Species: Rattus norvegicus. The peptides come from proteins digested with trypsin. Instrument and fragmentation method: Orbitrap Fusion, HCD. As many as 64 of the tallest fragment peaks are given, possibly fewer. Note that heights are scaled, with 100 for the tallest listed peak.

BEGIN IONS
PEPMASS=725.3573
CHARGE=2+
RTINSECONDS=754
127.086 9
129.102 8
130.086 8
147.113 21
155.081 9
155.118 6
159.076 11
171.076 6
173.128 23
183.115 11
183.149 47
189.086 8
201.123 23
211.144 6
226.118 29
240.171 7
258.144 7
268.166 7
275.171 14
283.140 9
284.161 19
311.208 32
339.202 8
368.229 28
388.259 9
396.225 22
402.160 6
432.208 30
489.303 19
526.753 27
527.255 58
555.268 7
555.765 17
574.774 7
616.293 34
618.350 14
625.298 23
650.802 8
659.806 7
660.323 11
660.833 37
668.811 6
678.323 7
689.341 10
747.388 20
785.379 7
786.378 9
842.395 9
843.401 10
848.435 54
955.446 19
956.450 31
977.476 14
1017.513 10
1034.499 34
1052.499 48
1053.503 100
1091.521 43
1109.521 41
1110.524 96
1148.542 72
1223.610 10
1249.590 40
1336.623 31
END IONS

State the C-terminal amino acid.
That is lysine (K).

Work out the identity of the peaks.
  1148.54 y11
  848.44 y7
  1091.52 y10
  1249.59 y12
  616.29 y12-H2O^2
  1034.50 y9
  1336.62 y13
  173.13 a2
  201.12 b2
  625.30 y12^2
  147.11 y1
  747.39 y6
  489.30 y4
  284.16 b3-H2O
  618.35 y5
  275.17 y2
  977.48 y8
  183.12 b2-H2O
  388.26 y3
  129.10 y1-H2O
  130.09 y1-NH3
  258.14 y2-NH3
  659.81 y13-H2O^2
  574.77 y11^2
  668.81 y13^2

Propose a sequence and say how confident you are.
ISTGGGETEETLQK (secure)

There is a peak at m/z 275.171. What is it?
Ion y2 is the peak at m/z 275.171: the last 2 residues (QK), charge 1+.